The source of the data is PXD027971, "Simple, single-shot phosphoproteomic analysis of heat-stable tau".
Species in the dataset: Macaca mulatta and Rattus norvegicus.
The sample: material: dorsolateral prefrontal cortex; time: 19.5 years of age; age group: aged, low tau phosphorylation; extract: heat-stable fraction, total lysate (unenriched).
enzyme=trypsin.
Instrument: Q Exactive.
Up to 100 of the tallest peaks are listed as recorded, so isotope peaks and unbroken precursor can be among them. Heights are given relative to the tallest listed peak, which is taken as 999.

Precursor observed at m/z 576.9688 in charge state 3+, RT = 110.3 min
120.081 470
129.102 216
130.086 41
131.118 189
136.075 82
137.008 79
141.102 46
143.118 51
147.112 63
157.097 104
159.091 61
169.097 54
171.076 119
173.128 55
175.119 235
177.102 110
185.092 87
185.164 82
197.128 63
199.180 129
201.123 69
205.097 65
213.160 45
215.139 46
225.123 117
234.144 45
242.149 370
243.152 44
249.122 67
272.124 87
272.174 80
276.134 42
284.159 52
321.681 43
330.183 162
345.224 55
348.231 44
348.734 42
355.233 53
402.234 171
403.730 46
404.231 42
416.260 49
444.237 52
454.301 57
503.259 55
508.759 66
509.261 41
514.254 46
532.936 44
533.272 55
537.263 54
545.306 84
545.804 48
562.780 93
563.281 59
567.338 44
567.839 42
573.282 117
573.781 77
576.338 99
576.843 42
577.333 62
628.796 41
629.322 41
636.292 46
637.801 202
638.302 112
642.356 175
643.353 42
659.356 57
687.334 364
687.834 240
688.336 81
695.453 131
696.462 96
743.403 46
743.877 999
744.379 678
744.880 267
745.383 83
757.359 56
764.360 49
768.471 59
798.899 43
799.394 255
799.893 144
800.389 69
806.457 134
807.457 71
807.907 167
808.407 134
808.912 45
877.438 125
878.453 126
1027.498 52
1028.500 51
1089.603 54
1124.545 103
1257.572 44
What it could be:
- FGVLTGPEGQTPEAGLR, probability 99%
Modifications: none
Precursor error: +0.2 ppm
Explained intensity: 12%
Bonds covered: 7 of 16
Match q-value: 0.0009
Protein: AHNAK nucleoprotein (AHNAK, A0A5F7ZZ82)
Species: Macaca mulatta
Precursor neutral mass: 1727.885 Da
Order not shown by the fragments: F1-G2, V3-Q10, G15-L16
Annotation: 175.12 (y1), 345.22 (y3), 416.26 (y4), 545.31 (y5), 642.36 (y6), 321.68 (y6^2), 743.40 (y7), 205.10 (b2), 177.10 (a2), 120.08 (Imm-F)
Probable co-eluting peptide: IQLVEEELDRAQER (3+), giving 242.15 (b2), 355.23 (b3), 454.30 (b4), 503.26 (y4), 659.36 (y5)